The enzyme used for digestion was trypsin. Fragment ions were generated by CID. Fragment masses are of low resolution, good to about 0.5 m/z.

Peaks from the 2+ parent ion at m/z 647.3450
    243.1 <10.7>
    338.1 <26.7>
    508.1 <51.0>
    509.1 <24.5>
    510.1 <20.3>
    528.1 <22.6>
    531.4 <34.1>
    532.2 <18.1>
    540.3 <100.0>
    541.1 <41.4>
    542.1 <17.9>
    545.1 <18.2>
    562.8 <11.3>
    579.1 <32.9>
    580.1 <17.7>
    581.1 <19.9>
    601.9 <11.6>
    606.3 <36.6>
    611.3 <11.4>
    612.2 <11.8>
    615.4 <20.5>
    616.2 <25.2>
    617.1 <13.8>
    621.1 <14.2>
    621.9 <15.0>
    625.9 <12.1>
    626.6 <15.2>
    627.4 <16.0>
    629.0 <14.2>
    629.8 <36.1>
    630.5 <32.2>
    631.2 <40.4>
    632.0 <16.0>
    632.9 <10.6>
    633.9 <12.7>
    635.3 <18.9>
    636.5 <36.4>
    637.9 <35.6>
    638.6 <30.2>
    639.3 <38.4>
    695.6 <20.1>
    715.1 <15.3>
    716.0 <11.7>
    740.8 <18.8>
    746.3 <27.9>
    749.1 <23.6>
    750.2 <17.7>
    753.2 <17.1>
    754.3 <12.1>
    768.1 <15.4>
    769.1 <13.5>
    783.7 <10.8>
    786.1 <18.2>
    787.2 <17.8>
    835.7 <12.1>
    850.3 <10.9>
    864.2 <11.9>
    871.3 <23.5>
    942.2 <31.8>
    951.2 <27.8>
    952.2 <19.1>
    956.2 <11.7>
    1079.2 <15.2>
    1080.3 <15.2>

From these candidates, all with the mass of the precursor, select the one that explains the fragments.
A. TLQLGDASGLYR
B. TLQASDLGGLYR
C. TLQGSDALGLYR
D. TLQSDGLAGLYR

TLQSDGLAGLYR, listed as D. Count of matched b and y ions: 7 for A, 8 for B, 9 for C and 13 for D.

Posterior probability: 99%
Fragment ions: y2 = 338.1, y4 = 508.1, b5-NH3 = 528.1, y10^2 = 540.3, b5 = 545.1, y5 = 579.1, precursor-H2O^2 = 637.9, b7 = 715.1, y7 = 749.1, b8-H2O = 768.1, b8 = 786.1, y8 = 864.2, y9 = 951.2, y9 M+1 = 952.2, b10 = 956.2, y10 = 1079.2